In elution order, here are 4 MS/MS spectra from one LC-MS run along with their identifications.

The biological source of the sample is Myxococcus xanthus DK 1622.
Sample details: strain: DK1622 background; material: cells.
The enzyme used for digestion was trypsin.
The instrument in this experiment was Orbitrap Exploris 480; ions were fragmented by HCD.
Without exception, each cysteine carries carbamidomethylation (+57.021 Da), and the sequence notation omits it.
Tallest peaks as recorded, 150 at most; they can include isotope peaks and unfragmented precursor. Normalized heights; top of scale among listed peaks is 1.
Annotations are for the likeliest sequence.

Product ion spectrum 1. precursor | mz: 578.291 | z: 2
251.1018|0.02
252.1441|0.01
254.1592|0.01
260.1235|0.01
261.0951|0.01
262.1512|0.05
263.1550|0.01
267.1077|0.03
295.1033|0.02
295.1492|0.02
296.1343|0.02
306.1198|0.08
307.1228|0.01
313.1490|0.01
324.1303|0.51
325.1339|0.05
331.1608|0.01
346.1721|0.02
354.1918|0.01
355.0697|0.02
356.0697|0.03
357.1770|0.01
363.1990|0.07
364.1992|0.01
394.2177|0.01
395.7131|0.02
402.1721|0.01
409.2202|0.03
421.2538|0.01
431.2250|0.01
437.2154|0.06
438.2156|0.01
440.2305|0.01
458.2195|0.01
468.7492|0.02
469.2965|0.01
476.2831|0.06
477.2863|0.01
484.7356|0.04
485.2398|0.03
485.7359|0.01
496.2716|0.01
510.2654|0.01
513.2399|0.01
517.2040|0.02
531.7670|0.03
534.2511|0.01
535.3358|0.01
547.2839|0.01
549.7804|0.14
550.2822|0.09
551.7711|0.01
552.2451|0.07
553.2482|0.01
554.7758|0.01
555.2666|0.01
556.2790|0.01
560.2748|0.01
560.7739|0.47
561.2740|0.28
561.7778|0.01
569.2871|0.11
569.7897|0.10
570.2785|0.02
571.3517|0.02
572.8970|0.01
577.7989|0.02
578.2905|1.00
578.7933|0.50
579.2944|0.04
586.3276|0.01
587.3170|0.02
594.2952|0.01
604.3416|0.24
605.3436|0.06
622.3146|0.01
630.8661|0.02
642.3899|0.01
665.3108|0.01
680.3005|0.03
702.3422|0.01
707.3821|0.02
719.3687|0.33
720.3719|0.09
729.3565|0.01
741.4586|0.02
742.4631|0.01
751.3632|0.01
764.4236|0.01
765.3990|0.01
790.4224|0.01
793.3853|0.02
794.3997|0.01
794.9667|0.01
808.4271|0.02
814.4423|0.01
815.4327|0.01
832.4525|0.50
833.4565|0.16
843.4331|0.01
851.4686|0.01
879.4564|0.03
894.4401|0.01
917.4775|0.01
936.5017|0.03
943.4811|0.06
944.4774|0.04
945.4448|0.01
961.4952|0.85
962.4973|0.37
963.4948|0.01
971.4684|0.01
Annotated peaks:
262.1512	y2 +SR
363.1990	y3 +T
476.2831	y4 +L
604.3416	y5 +Q
719.3687	y6 +D
832.4525	y7 +I
961.4952	y8 +E
549.7804	y9++ +H
324.1303	b3 +GHE
437.2154	b4 +I
552.2451	b5 +D
680.3005	b6 +Q
793.3853	b7 +L
894.4401	b8 +T
346.1721	y3-NH3
586.3276	y5-H2O
587.3170	y5-NH3
702.3422	y6-NH3
814.4423	y7-H2O
815.4327	y7-NH3
943.4811	y8-H2O
306.1198	b3-H2O
296.1343	a3
409.2202	a4
569.2871	precursor-H2O++
578.2905	precursor++
267.1077	HE internal
357.1770	IDQ internal
263.1550	y2 isotope
307.1228	b3-H2O isotope
325.1339	b3 isotope
364.1992	y3 isotope
438.2156	b4 isotope
477.2863	y4 isotope
550.2822	y9++ isotope
553.2482	b5 isotope
569.7897	precursor-H2O++ isotope
578.7933	precursor++ isotope
579.2944	precursor++ 2nd isotope
605.3436	y5 isotope
720.3719	y6 isotope
833.4565	y7 isotope
944.4774	y8-H2O isotope
962.4973	y8 isotope
963.4948	y8 2nd isotope
Best match: GHEIDQLTSR
Est. probability: 99%
Not ruled out: -
Bonds covered: 8 of 9; Source protein: Non-ribosomal peptide synthetase (MXAN_4296, Q1D4F2); Order taken from the database: S9-R10

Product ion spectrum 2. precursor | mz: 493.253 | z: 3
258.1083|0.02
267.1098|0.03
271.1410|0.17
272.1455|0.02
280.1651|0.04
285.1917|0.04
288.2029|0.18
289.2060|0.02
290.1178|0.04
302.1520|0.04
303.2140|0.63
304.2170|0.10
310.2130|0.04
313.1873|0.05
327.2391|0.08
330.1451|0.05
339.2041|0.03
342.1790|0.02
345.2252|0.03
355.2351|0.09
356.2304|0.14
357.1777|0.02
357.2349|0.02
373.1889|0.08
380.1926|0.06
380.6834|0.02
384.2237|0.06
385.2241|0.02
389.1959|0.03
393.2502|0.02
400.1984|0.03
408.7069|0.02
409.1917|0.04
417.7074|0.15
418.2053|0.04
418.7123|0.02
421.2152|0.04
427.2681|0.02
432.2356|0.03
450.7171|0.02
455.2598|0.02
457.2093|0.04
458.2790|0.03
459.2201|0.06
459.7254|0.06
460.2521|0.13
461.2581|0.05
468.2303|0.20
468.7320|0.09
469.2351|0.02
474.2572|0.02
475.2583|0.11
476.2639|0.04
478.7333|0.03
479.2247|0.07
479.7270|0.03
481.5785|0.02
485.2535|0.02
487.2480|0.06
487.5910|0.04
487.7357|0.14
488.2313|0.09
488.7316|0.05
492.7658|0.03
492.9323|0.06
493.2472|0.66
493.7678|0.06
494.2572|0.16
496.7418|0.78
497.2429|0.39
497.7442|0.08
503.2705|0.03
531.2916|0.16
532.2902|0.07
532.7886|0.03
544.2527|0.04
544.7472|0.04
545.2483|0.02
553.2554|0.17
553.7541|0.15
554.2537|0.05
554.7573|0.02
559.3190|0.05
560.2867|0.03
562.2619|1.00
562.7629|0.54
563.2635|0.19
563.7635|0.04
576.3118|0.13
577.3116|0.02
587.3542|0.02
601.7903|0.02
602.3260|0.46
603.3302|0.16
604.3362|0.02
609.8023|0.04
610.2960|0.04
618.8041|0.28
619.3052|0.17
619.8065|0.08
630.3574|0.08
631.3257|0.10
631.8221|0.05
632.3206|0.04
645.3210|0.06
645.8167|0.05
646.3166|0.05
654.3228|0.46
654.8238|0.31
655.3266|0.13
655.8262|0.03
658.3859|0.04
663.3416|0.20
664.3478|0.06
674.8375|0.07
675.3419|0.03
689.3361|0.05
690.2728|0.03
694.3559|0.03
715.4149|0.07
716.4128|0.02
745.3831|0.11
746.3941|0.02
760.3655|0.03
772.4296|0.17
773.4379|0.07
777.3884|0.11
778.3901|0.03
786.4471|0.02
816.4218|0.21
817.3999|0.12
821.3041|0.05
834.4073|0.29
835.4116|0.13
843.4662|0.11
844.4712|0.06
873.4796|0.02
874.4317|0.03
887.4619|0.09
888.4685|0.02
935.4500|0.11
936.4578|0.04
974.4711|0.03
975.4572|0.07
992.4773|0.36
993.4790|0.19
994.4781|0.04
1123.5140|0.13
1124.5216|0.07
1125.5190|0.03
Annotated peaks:
303.2140	y2 +KR
475.2583	y4 +GD
576.3118	y5 +T
663.3416	y6 +S
777.3884	y7 +N
389.1959	y7++
834.4073	y8 +G
417.7074	y8++
935.4500	y9 +T
468.2303	y9++
992.4773	y10 +G
496.7418	y10++
1123.5140	y11 +M
562.2619	y11++
618.8041	y12++ +L
654.3228	y13++ +A
355.2351	b4
760.3655	y7-NH3
380.1926	y7-H2O++
380.6834	y7-NH3++
409.1917	y8-NH3++
974.4711	y10-H2O
975.4572	y10-NH3
487.7357	y10-H2O++
488.2313	y10-NH3++
553.2554	y11-H2O++
609.8023	y12-H2O++
610.2960	y12-NH3++
327.2391	a4
487.2480	precursor-H2O+++
290.1178	MGT internal
302.1520	LMG internal
373.1889	ALMG internal
304.2170	y2 isotope
418.2053	y8++ isotope
468.7320	y9++ isotope
469.2351	y9++ 2nd isotope
476.2639	y4 isotope
488.7316	y10-NH3++ isotope
497.2429	y10++ isotope
497.7442	y10++ 2nd isotope
553.7541	y11-H2O++ isotope
554.2537	y11-H2O++ 2nd isotope
554.7573	y11-H2O++ 3rd isotope
562.7629	y11++ isotope
563.2635	y11++ 2nd isotope
563.7635	y11++ 3rd isotope
577.3116	y5 isotope
619.3052	y12++ isotope
619.8065	y12++ 2nd isotope
654.8238	y13++ isotope
655.3266	y13++ 2nd isotope
655.8262	y13++ 3rd isotope
664.3478	y6 isotope
778.3901	y7 isotope
835.4116	y8 isotope
936.4578	y9 isotope
993.4790	y10 isotope
994.4781	y10 2nd isotope
1124.5216	y11 isotope
1125.5190	y11 2nd isotope
Best match: GIALMGTGNSTGDKR
Est. probability: 99%
Not ruled out: -
Bonds covered: 11 of 14; Source protein: Cell division protein FtsZ (ftsZ, Q1D0T7); Order taken from the database: G1-I2, G12-D13, K14-R15
Further peaks fit a co-eluting peptide: AAAGIAAGDLR (2+), giving b4 271.1410, y2 288.2029, b5 384.2237, b6 455.2598, y4 460.2521, y5 531.2916, y6 602.3260, y7 715.4149, y8 772.4296, y9 843.4662

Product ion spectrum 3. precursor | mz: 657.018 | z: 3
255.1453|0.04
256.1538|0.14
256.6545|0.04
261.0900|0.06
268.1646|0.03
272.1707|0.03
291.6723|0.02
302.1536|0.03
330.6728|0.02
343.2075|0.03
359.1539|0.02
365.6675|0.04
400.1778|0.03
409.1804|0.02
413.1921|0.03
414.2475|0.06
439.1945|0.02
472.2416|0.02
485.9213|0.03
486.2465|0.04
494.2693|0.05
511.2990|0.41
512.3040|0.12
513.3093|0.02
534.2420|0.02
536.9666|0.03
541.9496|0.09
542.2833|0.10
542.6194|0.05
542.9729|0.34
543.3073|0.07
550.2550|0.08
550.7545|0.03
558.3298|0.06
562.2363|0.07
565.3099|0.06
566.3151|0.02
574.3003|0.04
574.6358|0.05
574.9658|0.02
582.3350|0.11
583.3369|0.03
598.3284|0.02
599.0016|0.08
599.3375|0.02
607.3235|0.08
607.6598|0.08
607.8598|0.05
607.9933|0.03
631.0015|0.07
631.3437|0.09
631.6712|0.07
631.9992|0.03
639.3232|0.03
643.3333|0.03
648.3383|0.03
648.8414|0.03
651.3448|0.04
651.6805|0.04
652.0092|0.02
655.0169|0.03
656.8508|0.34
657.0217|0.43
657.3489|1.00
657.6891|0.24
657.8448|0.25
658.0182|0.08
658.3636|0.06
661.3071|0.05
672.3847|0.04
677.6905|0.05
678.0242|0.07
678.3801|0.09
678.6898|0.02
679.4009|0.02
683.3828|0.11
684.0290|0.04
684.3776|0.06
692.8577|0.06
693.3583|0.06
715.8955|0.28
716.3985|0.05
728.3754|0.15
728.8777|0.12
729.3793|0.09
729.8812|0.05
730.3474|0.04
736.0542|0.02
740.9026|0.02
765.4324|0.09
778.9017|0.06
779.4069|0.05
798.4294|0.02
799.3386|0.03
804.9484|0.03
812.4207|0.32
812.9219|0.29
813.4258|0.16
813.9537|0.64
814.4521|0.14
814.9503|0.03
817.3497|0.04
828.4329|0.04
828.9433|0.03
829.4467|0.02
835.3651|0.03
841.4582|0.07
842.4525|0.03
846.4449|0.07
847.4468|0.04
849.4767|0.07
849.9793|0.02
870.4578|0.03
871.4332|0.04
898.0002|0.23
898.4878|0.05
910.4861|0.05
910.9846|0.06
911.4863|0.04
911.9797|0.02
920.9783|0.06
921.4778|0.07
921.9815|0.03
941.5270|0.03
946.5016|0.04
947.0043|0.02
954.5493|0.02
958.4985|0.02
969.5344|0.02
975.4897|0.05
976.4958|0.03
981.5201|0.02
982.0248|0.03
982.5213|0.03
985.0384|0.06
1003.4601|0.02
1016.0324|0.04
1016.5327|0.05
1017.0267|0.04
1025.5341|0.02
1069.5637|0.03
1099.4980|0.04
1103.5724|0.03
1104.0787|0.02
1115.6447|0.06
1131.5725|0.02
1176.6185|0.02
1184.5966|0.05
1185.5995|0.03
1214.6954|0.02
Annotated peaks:
330.6728	y5++
494.2693	y8++ +VLD
778.9017	y13++
828.4329	y14++ +V
920.9783	y16++ +GQ
871.4332	y7-NH3
849.4767	b8-H2O
651.3448	precursor-NH3+++
657.0217	precursor+++
651.6805	precursor-NH3+++ isotope
652.0092	precursor-NH3+++ 2nd isotope
779.4069	y13++ isotope
921.4778	y16++ isotope
921.9815	y16++ 2nd isotope
Best match: KGQVVQLNDVLDEARER
Est. probability: 90%
Not ruled out: -
Bonds covered: 5 of 16; Source protein: Arginine--tRNA ligase (argS, Q1D785); Order taken from the database: G2-Q3, V5-D9, V10-D12, E13-R17
Further peaks fit a co-eluting peptide: RGQGPETTIVHHAAPAPVAASVGVEYTAPAAPR (5+), giving y2 272.1707, y3 343.2075, y4 414.2475, y5 511.2990, y6 582.3350, y7 683.3828, y8 846.4449, y9 975.4897, y11 1131.5725

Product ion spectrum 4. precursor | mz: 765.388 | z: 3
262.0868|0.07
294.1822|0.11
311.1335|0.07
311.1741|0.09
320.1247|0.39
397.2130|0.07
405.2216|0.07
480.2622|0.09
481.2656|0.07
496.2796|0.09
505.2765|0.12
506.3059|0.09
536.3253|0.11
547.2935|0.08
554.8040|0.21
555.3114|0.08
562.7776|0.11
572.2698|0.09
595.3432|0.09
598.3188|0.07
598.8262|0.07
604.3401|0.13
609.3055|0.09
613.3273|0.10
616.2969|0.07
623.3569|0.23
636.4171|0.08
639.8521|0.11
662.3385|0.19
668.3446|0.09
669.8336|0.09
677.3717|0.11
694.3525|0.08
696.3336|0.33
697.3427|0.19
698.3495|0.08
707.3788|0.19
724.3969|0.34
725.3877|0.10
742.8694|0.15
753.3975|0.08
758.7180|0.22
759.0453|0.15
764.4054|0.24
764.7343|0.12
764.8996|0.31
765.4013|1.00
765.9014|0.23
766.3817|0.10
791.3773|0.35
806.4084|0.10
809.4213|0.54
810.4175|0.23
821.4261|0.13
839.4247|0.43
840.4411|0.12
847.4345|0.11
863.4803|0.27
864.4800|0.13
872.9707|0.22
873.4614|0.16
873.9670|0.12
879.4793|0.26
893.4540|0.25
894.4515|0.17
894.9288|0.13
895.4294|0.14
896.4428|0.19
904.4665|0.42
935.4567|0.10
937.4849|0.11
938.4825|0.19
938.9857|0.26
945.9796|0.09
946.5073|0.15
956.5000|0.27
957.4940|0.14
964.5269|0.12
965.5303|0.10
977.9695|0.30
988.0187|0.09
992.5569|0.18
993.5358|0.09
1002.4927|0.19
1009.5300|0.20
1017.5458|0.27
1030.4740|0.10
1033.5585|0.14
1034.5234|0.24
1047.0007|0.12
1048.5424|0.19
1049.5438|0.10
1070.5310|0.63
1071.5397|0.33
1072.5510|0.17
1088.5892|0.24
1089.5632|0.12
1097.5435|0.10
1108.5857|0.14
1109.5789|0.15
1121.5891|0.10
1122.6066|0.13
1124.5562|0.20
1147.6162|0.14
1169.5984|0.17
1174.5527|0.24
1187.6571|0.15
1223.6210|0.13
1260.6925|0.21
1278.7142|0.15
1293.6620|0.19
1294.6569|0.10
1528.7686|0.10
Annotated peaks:
677.3717	y6
806.4084	y7 +E
935.4567	y8 +E
1048.5424	y9 +L
1147.6162	y10 +V
1260.6925	y11 +L
872.9707	y17++
938.4825	y18++ +M
988.0187	y19++ +V
320.1247	b3 +DGF
707.3788	y13-NH3++
938.9857	y18++ isotope
1049.5438	y9 isotope
Best match: DGFVMGEGAGILVLEEMEAAKK
Est. probability: 90%
Not ruled out: -
Bonds covered: 9 of 21; Source protein: 3-oxoacyl-[acyl-carrier-protein] synthase 2 (fabF, Q1D343); Order taken from the database: D1-F3, G6-I11, M17-K22
Further peaks fit a co-eluting peptide: VSGGLHGVGVTCVNFLSEWFK (3+), giving y2 294.1822, y3 480.2622, y4 609.3055, b9 764.4054, y6 809.4213, b10 863.4803, b11 964.5269, y8 1070.5310, b12 1124.5562, y9 1169.5984, b13 1223.6210